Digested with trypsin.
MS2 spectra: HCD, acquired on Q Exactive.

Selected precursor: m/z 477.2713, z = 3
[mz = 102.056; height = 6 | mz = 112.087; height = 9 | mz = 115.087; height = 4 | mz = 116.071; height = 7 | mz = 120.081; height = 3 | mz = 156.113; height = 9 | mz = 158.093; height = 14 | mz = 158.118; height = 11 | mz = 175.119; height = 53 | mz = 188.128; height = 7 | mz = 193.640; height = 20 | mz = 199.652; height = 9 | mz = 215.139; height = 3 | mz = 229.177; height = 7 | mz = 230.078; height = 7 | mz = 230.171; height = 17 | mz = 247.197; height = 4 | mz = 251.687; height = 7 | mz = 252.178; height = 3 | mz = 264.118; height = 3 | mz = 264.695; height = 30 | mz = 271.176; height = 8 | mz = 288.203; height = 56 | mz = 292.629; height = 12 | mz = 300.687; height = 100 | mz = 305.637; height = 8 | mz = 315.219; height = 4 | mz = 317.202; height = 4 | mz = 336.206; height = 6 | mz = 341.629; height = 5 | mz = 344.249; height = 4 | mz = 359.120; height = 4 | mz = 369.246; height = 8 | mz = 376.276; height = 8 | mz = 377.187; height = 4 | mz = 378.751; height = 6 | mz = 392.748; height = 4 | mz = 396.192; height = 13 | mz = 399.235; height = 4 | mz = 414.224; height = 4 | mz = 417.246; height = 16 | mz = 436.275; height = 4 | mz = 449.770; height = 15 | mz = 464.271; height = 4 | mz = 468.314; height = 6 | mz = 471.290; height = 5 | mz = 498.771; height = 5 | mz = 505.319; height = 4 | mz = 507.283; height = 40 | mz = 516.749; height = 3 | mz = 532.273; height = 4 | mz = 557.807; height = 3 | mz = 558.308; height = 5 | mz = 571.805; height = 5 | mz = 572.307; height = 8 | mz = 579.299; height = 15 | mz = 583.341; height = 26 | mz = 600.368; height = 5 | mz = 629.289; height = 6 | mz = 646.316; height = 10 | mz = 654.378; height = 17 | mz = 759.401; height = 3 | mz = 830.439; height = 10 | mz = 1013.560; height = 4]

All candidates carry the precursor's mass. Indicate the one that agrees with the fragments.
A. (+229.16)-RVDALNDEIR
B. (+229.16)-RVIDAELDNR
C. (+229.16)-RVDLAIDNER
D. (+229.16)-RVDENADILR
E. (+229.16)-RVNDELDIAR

The peptide is (+229.16)-RVDALNDEIR (A). The matched b and y ions number 16 for A, 4 for B, 7 for C, 7 for D and 2 for E.

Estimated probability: 0.99
Fragment ions: immonium E = 102.06, immonium R-NH3 = 112.09, y1-NH3 = 158.09, y1 = 175.12, b1^2+ = 193.64, int(ND) = 230.08, tag ion = 230.17, y2-NH3 = 271.18, y2 = 288.20, b3^2+ = 300.69, b4^2+ = 336.21, int(NDE) = 359.12, b5^2+ = 392.75, y3-H2O = 399.24, y3 = 417.25, b6^2+ = 449.77, b2-NH3 = 468.31, b7-NH3^2+ = 498.77, b7^2+ = 507.28, y4 = 532.27, b8^2+ = 571.81, b3-NH3 = 583.34, b3 = 600.37, y5-NH3 = 629.29, y5 = 646.32, b4-NH3 = 654.38, y6 = 759.40, y7 = 830.44, b7 = 1013.56